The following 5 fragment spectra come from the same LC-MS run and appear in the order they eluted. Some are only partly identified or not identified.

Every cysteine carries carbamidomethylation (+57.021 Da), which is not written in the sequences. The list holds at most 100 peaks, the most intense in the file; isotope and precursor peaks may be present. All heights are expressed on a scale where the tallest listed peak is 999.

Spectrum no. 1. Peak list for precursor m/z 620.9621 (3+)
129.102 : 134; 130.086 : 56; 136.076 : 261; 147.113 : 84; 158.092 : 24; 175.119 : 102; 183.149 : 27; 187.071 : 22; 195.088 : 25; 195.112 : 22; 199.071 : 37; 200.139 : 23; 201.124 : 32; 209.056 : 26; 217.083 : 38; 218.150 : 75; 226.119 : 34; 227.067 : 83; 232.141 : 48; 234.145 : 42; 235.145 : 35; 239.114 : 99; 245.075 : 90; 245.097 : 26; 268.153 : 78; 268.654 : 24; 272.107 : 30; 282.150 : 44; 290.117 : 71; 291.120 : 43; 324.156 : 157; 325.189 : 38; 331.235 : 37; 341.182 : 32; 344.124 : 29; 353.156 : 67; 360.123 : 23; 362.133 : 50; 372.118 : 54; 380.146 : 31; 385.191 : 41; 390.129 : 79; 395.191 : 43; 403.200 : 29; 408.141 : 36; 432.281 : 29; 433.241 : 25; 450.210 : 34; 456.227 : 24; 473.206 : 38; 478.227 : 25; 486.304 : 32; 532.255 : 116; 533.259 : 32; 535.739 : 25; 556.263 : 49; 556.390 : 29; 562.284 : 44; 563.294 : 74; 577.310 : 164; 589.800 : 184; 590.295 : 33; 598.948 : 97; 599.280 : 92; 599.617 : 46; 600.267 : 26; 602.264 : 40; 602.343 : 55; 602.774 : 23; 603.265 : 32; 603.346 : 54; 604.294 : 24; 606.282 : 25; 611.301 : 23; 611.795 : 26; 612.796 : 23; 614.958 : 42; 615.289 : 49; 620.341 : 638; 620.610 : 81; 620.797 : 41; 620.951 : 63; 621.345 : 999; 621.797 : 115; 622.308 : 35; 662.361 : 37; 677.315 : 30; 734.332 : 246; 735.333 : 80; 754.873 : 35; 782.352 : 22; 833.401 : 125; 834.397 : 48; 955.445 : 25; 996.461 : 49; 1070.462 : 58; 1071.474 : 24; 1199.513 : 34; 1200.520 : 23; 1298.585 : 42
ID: HTNPIVEN(+0.98)GQTHPCQK [high]
Calculated mass: 1859.8584 Da | Error: +3.2 ppm | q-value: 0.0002 | Protein's organism: Homo sapiens
Ions assigned: y1-H2O+ at 129.102, y4+ at 532.255, b2+ at 239.114, y1+ at 147.113, b5+ at 563.294, b3+ at 353.156, y9+ at 1070.462, y1-NH3+ at 130.086, prec-H2O+++ 13C at 615.289, b5++ at 282.150, prec-H2O+++ at 614.958, y11+ at 1298.585, internal NPI at 325.189, b6+ at 662.361, y13++ at 754.873, b4+ at 450.210, y10+ at 1199.513, y4+ 13C at 533.259, y10++ at 600.267, y9++ at 535.739, y8++ at 478.227, y8+ at 955.445, y9+ 13C at 1071.474, y10+ 13C at 1200.520, internal PIVEN(+0.98)G at 611.301

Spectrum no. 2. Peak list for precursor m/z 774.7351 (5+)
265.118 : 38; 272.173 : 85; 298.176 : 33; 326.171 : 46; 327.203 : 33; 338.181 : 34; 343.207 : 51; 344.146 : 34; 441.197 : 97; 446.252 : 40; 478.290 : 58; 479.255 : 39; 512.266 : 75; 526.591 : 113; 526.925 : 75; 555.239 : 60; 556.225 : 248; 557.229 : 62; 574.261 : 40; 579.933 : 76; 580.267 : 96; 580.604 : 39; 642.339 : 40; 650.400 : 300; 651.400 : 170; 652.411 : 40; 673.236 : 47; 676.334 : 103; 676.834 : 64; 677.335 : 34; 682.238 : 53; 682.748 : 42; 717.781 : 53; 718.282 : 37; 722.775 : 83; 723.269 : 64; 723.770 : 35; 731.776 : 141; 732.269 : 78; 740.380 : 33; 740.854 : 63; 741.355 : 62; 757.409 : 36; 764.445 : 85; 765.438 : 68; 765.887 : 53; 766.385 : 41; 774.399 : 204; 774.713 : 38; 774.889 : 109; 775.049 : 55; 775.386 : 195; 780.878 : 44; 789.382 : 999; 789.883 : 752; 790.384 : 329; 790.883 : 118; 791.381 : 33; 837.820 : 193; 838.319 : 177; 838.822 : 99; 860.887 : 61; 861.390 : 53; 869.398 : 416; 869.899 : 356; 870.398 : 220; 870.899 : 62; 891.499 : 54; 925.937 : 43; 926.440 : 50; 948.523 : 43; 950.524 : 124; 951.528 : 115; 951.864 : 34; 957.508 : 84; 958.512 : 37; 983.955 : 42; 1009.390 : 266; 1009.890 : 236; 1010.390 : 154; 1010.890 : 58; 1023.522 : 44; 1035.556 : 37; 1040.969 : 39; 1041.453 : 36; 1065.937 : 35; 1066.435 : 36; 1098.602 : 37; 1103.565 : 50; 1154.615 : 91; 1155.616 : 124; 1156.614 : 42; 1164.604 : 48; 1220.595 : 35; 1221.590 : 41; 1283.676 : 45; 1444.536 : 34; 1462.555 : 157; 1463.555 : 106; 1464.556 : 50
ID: GDACKDDFDHDSVPDIDDICPENVDISETDFRR isolated at M+2 [fairly high]
Calculated mass: 3866.6272 Da | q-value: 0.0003 | Protein's organism: Homo sapiens
Ions assigned: y13++ at 789.382, y13++ 13C at 789.883, y14++ at 869.398, y14++ 13C at 869.899, y13++ 13C2 at 790.384, b18++ at 1009.390, internal PDIDD at 556.225, b18++ 13C at 1009.890, y14++ 13C2 at 870.398, b15++ at 837.820, b15++ 13C at 838.319, b13+ at 1462.555, b18++ 13C2 at 1010.390, b13++ at 731.776, y13++ 13C3 at 790.883, y13+++ at 526.591, b13+ 13C at 1463.555, y11++ at 676.334, b15++ 13C2 at 838.822, internal PDID at 441.197, y14+++ 13C at 580.267, b13-H2O++ at 722.775, y14+++ at 579.933, y13+++ 13C at 526.925, y8++ at 512.266, y11++ 13C at 676.834, y12++ at 740.854, internal PDIDD 13C at 557.229, y12++ 13C at 741.355, y14++ 13C3 at 870.899, y14-NH3++ at 860.887, internal PENVD at 555.239, y3+ at 478.290, b18++ 13C3 at 1010.890, y14-NH3++ 13C at 861.390, b12++ at 682.238, b13+ 13C2 at 1464.556, y15++ 13C at 926.440, b12-H2O++ at 673.236, internal PDI at 326.171, y8+ at 1023.522, y13-NH3++ at 780.878, y15++ at 925.937, y10-NH3+ 13C at 1221.590, y17++ at 1040.969, y14+++ 13C2 at 580.604, b19++ 13C at 1066.435, y10-NH3+ at 1220.595, b19++ at 1065.937, b13-H2O+ at 1444.536, internal DID at 344.146, y11++ 13C2 at 677.335

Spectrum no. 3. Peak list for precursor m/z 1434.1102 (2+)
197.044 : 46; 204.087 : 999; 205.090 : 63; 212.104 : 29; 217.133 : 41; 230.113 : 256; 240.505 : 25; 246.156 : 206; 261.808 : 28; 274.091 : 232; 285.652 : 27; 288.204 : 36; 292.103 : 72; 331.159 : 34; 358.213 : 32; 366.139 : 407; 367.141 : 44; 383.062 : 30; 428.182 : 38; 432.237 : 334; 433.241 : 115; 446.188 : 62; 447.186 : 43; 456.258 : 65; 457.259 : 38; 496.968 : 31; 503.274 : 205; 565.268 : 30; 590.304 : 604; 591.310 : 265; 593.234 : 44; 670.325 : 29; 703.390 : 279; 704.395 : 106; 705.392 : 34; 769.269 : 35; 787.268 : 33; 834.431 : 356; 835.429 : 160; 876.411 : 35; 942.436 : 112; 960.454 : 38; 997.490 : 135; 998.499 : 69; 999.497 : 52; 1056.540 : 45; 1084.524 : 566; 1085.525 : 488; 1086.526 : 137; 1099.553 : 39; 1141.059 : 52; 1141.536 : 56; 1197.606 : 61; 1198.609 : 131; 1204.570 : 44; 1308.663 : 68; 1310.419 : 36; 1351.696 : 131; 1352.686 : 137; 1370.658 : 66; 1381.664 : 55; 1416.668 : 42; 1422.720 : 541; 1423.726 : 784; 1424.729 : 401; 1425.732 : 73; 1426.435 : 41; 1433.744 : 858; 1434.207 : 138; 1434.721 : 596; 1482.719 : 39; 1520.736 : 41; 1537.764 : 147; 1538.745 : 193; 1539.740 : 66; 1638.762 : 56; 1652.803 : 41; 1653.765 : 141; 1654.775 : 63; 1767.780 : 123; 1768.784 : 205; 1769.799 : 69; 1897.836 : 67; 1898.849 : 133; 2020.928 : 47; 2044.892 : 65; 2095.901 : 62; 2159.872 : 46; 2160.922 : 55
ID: TQTDFNDM(+15.99)EDDDPQ(+0.98)ISYMISAWAR isolated at M+1 [fairly high]
Calculated mass: 2865.1746 Da | Protein's organism: Homo sapiens
Ions assigned: y12+ at 1423.726, y5+ at 590.304, y9+ at 1084.524, y9+ 13C at 1085.525, y12+ 13C at 1424.729, y7+ at 834.431, y3+ at 432.237, y6+ at 703.390, y5+ 13C at 591.310, b2+ at 230.113, y2+ at 246.156, y15+ at 1768.784, y4+ at 503.274, y13+ at 1538.745, y7+ 13C at 835.429, y14+ at 1653.765, y9+ 13C2 at 1086.526, y8+ at 997.490, y16+ 13C at 1898.849, y10+ 13C at 1198.609, y3+ 13C at 433.241, y6+ 13C at 704.395, y12+ 13C2 at 1425.732, y8+ 13C at 998.499, y15+ 13C at 1769.799, y11-H2O+ at 1308.663, y16+ at 1897.836, y13+ 13C at 1539.740, y17+ at 2044.892, y14+ 13C at 1654.775, y18-CH4SO+ at 2095.901, b4+ at 446.188, y10+ at 1197.606, y8+ 13C2 at 999.497, y18+ at 2159.872, y13-H2O+ at 1520.736, b12-NH3+ at 1426.435, b4-H2O+ at 428.182, b3+ at 331.159, y6+ 13C2 at 705.392, b2-H2O+ at 212.104

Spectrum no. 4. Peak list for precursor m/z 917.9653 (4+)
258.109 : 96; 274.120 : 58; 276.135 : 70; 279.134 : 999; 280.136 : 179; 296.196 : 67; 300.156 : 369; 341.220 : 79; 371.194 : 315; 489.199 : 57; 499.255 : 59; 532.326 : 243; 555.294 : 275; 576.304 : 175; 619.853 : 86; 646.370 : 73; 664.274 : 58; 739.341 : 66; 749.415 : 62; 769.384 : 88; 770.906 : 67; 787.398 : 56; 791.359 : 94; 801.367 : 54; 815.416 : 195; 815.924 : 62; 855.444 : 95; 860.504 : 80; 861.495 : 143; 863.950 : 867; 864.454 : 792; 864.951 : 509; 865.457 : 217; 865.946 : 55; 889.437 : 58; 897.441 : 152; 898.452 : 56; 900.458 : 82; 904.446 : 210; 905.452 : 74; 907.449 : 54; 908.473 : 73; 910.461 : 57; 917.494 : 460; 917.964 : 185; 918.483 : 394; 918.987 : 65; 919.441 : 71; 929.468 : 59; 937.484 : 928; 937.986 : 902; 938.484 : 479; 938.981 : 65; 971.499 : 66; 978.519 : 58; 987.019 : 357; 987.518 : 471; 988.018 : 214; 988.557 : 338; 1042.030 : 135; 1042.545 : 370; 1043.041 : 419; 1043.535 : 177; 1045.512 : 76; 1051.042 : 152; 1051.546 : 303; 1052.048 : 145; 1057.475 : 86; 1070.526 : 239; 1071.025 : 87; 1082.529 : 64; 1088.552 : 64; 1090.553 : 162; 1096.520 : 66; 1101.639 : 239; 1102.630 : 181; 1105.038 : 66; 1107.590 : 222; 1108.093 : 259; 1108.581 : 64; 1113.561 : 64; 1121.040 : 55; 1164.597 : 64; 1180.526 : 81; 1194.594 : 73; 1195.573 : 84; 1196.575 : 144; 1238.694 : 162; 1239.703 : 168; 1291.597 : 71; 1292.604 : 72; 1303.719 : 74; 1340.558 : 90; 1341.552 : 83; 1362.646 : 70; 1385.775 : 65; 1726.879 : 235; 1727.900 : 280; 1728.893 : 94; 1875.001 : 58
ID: DALAQEYLM(+15.99)ECIIQVFPDEFHLQTLNPFLR isolated at M+2 [high]
Calculated mass: 3665.7898 Da | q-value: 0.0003 | Protein's organism: Homo sapiens
Ions assigned: y15++ at 937.484, y15++ 13C at 937.986, y14++ at 863.950, y14++ 13C at 864.454, y14++ 13C2 at 864.951, y15++ 13C2 at 938.484, y16++ 13C at 987.518, y17-NH3++ 13C at 1043.041, y17-NH3++ at 1042.545, b3+ at 300.156, y16++ at 987.019, y8+ at 988.557, b4+ at 371.194, y17++ 13C at 1051.546, y18++ 13C at 1108.093, y4+ at 532.326, y9+ at 1101.639, y14+ at 1726.879, y18++ at 1107.590, y14++ 13C3 at 865.457, y16++ 13C2 at 988.018, b8+ at 904.446, y13++ at 815.416, y17-NH3++ 13C2 at 1043.535, y14+++ at 576.304, y10+ 13C at 1239.703, y10+ at 1238.694, y17++ at 1051.042, y17++ 13C2 at 1052.048, y17-H2O++ at 1042.030, internal QE at 258.109, y14-NH3++ at 855.444, b7+ at 791.359, b11+ at 1340.558, y10++ at 619.853, b11+ 13C at 1341.552, b10+ at 1180.526, y7+ at 860.504, internal IQV at 341.220, b8+ 13C at 905.452, y5+ at 646.370, internal PDEFHL at 739.341, y11+ at 1385.775, y15++ 13C3 at 938.981, y13++ 13C at 815.924, b5+ at 499.255, y16-NH3++ at 978.519, internal CI at 274.120, internal FPDE at 489.199

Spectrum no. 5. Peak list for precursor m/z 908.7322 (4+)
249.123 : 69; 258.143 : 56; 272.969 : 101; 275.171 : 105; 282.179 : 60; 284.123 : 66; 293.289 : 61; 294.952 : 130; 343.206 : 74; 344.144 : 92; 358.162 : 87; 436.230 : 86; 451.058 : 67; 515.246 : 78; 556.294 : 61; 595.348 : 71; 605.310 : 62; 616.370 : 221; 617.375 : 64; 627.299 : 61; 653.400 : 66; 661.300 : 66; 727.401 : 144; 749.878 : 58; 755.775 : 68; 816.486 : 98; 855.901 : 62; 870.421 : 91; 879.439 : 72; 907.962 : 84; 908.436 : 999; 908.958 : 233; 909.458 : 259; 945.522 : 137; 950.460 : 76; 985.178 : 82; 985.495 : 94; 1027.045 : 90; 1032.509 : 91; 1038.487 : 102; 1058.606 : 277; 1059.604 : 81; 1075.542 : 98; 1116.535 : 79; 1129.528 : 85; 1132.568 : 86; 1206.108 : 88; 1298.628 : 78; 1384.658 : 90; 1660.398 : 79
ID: LVEGTINPGETCLIIEDVVTSGSSVLETVEVLQK isolated at M+3 [low]
Ions assigned: y9+ at 1058.606, y5+ at 616.370, b7+ at 727.401, y8+ at 945.522, y2+ at 275.171, y7+ at 816.486, internal EDV at 344.144, b13+ at 1384.658, internal IED at 358.162, y9+ 13C at 1059.604, b6-H2O+ at 595.348, internal PGE at 284.123, y5+ 13C at 617.375, y2-NH3+ at 258.143

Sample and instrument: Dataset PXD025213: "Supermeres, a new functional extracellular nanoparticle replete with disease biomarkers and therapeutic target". Species of origin: Homo sapiens. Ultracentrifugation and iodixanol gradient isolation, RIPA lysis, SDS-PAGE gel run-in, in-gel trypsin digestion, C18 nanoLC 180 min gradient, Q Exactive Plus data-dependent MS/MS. The proteins underwent trypsin digestion. The instrument was Q Exactive Plus, and the fragmentation method was HCD.